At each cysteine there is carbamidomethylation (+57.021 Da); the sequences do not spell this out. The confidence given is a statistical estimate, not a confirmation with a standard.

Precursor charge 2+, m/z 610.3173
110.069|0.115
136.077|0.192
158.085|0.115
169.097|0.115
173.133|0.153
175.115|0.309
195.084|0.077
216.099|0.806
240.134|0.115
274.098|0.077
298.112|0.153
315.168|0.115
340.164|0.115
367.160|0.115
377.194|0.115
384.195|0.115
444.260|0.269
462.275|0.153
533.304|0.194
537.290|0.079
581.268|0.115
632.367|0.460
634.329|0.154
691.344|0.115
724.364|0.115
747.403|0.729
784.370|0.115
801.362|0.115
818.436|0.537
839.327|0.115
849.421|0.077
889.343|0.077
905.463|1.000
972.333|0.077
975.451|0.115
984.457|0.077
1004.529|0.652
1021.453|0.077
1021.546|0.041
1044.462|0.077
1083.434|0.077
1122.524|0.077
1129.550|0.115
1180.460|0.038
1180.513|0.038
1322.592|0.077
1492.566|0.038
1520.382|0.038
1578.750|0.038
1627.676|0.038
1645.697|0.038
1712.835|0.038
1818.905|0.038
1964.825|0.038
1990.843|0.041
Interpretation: TNVSADVASTVR, confident
Theoretical neutral mass: 1218.6204 Da
Matched intensity: 55%
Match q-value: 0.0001
Matched peaks:
b2 216.10
b3 315.17
b4-H2O 384.20
y4-H2O 444.26
y4 462.28
y5 533.30
y6 632.37
y7 747.40
y8 818.44
y9 905.46
y10 1004.53

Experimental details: Proteolysis: trypsin. Mass spectrometer: TripleTOF 5600.